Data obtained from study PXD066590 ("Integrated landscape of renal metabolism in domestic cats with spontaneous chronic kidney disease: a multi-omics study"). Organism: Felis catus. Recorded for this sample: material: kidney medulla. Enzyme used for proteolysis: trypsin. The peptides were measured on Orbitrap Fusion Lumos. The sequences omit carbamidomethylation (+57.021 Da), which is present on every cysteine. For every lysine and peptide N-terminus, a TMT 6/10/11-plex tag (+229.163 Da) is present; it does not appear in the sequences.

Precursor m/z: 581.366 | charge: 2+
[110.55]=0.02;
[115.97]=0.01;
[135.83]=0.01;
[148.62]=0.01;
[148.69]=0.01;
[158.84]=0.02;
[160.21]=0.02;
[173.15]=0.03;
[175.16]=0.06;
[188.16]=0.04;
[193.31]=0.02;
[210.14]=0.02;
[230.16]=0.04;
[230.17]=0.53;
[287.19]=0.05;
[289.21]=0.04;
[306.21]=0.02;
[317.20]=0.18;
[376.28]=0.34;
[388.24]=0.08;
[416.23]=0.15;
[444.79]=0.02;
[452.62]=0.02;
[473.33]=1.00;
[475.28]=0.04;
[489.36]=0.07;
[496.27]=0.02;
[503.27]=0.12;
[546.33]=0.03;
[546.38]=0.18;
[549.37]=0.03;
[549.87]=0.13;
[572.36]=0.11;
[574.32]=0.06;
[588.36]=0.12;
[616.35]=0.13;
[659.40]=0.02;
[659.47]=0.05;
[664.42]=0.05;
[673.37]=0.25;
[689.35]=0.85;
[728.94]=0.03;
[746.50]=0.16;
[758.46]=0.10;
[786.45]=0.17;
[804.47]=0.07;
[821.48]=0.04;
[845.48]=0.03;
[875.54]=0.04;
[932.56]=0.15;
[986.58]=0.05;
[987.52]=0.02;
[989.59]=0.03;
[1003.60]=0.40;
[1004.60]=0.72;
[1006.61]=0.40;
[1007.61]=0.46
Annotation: 376.28 y1 +K; 489.36 y2 +I; 546.38 y3 +G; 659.47 y4 +L; 746.50 y5 +S; 875.54 y6 +E; 287.19 b1 +G; 416.23 b2 +E; 503.27 b3 +S; 616.35 b4 +L; 673.37 b5 +G; 786.45 b6 +I; 388.24 a2; 475.28 a3; 588.36 a4; 758.46 a6; 572.36 precursor-H2O²⁺; 230.17 intact tag
Peptide: GESLGIK
P(correct): 99%
Other possibilities: none
Modifications: only the fixed ones
Molecular formula: C46[13C]8H94N10[15N]2O15
Calculated monoisotopic mass: 1160.7171 Da
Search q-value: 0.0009
Measured neutral mass: 1160.717 Da